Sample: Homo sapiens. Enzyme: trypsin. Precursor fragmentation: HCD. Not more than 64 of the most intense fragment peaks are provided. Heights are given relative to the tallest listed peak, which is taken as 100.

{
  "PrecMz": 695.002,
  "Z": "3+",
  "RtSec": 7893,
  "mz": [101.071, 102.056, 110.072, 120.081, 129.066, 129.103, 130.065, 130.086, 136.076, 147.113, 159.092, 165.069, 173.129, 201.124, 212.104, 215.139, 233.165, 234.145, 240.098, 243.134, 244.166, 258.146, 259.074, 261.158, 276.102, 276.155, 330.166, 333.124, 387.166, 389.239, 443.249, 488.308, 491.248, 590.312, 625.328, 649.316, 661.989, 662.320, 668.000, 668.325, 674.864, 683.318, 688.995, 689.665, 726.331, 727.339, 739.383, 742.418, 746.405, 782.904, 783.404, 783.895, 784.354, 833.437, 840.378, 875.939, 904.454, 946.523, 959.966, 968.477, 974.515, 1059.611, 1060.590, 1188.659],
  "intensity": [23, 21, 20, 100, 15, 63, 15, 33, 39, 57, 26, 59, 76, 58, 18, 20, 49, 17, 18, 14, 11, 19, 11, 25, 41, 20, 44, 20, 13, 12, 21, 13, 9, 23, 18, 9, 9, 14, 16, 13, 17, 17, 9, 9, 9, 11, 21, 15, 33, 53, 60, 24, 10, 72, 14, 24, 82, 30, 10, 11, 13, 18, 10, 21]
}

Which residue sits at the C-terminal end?
K, that is, lysine.

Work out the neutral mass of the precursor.
2081.984 Da. Working: subtract the proton mass 1.00728 from the m/z, then multiply by 3.

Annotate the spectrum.
147.113 = y1 +K, 276.155 = y2 +E, 389.239 = y3 +L, 488.308 = y4 +V, 974.515 = y8, 625.328 = y10++ +FQ, 674.864 = y11++ +V, 739.383 = y12++ +E, 782.904 = y13++ +S, 875.939 = y14++ +W, 904.454 = y15++ +G, 968.477 = y16++ +Q, 276.102 = b2 +M(+15.99)Q, 333.124 = b3 +G, 129.103 = y1-H2O, 130.086 = y1-NH3, 258.146 = y2-H2O, 959.966 = y16-NH3++, 212.104 = b2-CH4SO, 259.074 = b2-NH3, 688.995 = precursor-H2O+++, 101.071 = immonium Q, 102.056 = immonium E, 120.081 = immonium F, 159.092 = immonium W, 783.404 = y13++ isotope

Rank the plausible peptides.
  M(+15.99)QGWSEVFQSRQDVLEK, confident

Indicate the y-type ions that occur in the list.
y1, y2, y3, y4, y8, y10, y11, y12, y13, y14, y15 and y16.

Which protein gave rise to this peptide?
Cytochrome P450 7B1 (CYP7B1, O75881), residues 257 to 273.